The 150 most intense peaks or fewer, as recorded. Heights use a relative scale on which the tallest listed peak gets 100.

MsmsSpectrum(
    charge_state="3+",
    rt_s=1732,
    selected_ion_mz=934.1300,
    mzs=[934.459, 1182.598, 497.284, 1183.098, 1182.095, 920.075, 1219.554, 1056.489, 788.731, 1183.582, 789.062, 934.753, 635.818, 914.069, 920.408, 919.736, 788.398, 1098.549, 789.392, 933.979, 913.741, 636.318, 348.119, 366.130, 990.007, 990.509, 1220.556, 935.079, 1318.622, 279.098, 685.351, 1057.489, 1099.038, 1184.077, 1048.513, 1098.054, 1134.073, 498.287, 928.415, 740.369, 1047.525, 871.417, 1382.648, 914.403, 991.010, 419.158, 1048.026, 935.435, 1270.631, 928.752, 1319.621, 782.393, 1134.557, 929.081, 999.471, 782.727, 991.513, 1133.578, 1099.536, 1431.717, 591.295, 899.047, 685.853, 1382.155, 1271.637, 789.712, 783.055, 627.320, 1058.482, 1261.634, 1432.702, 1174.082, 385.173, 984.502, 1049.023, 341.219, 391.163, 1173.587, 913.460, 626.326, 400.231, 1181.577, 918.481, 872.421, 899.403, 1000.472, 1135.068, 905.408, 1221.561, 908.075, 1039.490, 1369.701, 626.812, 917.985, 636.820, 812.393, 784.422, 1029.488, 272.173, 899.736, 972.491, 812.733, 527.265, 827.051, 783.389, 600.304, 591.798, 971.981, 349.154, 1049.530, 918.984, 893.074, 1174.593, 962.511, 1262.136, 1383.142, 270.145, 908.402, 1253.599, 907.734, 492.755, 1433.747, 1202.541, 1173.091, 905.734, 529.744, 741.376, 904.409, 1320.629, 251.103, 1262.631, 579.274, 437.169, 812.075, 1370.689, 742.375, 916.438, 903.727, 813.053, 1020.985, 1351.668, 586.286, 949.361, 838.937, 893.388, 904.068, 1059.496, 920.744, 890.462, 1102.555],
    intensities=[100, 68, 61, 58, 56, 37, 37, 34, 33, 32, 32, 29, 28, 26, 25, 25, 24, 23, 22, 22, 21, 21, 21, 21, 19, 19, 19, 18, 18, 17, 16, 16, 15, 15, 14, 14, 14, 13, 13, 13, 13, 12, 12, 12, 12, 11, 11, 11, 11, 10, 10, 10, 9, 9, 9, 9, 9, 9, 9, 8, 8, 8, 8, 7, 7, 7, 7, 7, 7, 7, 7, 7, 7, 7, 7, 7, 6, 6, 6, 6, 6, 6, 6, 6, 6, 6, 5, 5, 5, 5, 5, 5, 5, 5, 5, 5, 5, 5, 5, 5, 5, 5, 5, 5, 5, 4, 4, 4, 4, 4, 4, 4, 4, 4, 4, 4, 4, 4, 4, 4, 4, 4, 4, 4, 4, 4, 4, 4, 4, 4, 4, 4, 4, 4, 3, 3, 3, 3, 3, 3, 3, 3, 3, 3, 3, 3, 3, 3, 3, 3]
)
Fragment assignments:
  400.231 y4
  497.284 y5
  626.326 y6
  740.369 y7
  871.417 y8
  999.471 y9
  1056.489 y10
  1219.554 y11
  1318.622 y12
  1431.717 y13
  341.219 b3
  784.422 b7
  913.460 b8
  984.502 b9
  1270.631 b12
  1369.701 b13
  1181.577 b11-18
  1253.599 b12-17
  349.154 int. YGQ
  498.287 y5 isotope
  741.376 y7 isotope
  742.375 y7 2nd isotope
  872.421 y8 isotope
  1000.472 y9 isotope
  1057.489 y10 isotope
  1220.556 y11 isotope
  1221.561 y11 2nd isotope
  1271.637 b12 isotope
  1319.621 y12 isotope
  1320.629 y12 2nd isotope
Proposed sequence: VIQTDNLEASQAVLVYGQMNEPPGAR 90%
Modifications: none
Precursor mass error: -6.4 ppm
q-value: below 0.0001
Source protein: ATP synthase subunit beta (atpD, Q1CX36)
Protein's organism: Myxococcus xanthus
Observed mass: 2799.368 Da
Stretches of unproven order: V1-Q3, T4-L7, S10-A12, P23-R26

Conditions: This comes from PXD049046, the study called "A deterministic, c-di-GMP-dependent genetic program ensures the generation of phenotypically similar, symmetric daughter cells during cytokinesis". This one is from Myxococcus xanthus. Recorded for this sample: material: cells; treatment: biotin 100 µM and cephalexin 35 µg/ml; time: 4 h; medium: 1% CTT liquid medium; extract: streptavidin enrichment of biotinylated proteins, on-bead tryptic digest. The peptides come from proteins digested with trypsin. Instrument = Orbitrap Exploris 480; fragmentation = HCD.